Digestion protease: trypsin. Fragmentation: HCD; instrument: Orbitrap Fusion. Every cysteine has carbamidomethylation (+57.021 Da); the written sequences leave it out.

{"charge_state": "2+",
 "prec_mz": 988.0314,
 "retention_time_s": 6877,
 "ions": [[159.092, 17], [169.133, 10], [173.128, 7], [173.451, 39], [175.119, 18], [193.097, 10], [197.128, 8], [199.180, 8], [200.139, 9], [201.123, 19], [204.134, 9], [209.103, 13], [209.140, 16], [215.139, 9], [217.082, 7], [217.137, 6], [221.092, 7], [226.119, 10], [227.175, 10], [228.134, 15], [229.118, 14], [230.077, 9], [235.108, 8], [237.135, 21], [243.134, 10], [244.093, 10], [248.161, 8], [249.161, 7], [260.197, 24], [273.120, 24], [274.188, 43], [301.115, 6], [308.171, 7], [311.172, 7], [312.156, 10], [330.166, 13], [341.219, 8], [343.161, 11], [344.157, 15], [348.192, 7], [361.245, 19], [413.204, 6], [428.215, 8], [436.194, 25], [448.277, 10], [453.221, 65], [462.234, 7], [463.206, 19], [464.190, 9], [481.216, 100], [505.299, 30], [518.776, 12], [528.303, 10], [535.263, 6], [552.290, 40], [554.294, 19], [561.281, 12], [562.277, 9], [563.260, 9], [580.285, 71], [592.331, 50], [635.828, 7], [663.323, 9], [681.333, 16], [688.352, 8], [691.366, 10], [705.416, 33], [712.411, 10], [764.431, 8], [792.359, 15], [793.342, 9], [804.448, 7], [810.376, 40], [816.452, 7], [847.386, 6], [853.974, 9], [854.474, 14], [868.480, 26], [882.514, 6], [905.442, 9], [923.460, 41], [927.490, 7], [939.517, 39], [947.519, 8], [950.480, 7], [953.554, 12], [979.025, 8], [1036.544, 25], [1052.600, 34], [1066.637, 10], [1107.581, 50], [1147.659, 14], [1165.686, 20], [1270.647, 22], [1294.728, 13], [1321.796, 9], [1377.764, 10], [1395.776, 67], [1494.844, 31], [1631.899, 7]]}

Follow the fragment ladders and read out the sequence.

The precursor at m/z 988.0314, charge 2+, has a neutral mass of 1974.048 Da.

y ions read from the C-terminal end; the starting point is water plus a proton (19.018):
y2 260.197: +241.179 = maybe K + L/I; order not shown
y3 361.245: +101.048 = T
y4 448.277: +87.032 = S
y5 505.299: +57.022 = G
y6 592.331: +87.032 = S
y7 705.416: +113.085 = L/I
y8 868.480: +163.064 = Y
y9 939.517: +71.037 = A
y10 1052.600: +113.083 = L/I
y11 1165.686: +113.086 = L/I
y12 1294.728: +129.042 = E
y13 1395.776: +101.048 = T
y14 1494.844: +99.068 = V
y15 1631.899: +137.055 = H
From the final y ion to the full peptide (MH+): 343.16 = a gap, left open

b ions, from the N-terminus, starting at a proton (1.007):
b? 273.120: +272.113 = a gap, left open
b? 344.157: +71.037 = A
b? 481.216: +137.059 = H
b? 580.285: +99.069 = V
b? 681.333: +101.048 = T
b? 810.376: +129.043 = E
b? 923.460: +113.084 = L/I
b? 1036.544: +113.084 = L/I
b? 1107.581: +71.037 = A
b? 1270.647: +163.066 = Y

Partial sequence: [gap 272.113]AHVTELLAYLSGST[gap 241.179]. Leu and Ile weigh the same, so both are written L.

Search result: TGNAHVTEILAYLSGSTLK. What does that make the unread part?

TGN accounts for the 272.113 gap (calc. 272.112).
LK accounts for the 241.179 gap (calc. 241.179).
Whole peptide: calculated 1974.042 Da, measured 1974.048.

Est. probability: 99%
What each peak is:
int. VT-CO: 173.128
int. TL-H2O: 197.128
int. IL-CO: 199.180
int. VT: 201.123
int. AH: 209.103
int. HV-CO: 209.140
int. TL: 215.139
int. IL: 227.175
int. AY: 235.108
int. HV: 237.135
int. EI: 243.134
y2: 260.197
b3: 273.120
int. AHV: 308.171
int. VTE-H2O: 312.156
int. VTE: 330.166
b4: 344.157
int. LAY: 348.192
y3: 361.245
y4: 448.277
a5: 453.221
b9 2+: 462.234
b5-H2O: 463.206
b5-NH3: 464.190
b5: 481.216
y5: 505.299
b10 2+: 518.776
a6: 552.290
b11 2+: 554.294
b6-H2O: 562.277
b6-NH3: 563.260
b6: 580.285
y6: 592.331
b12 2+: 635.828
b7-H2O: 663.323
b7: 681.333
y7: 705.416
b8-H2O: 792.359
b8-NH3: 793.342
b8: 810.376
y15 2+: 816.452
y8: 868.480
b9-H2O: 905.442
b9: 923.460
y9: 939.517
precursor-H2O 2+: 979.025
b10: 1036.544
y10: 1052.600
b11: 1107.581
y11: 1165.686
b12: 1270.647
y12: 1294.728
y13-H2O: 1377.764
y13: 1395.776
y14: 1494.844
y15: 1631.899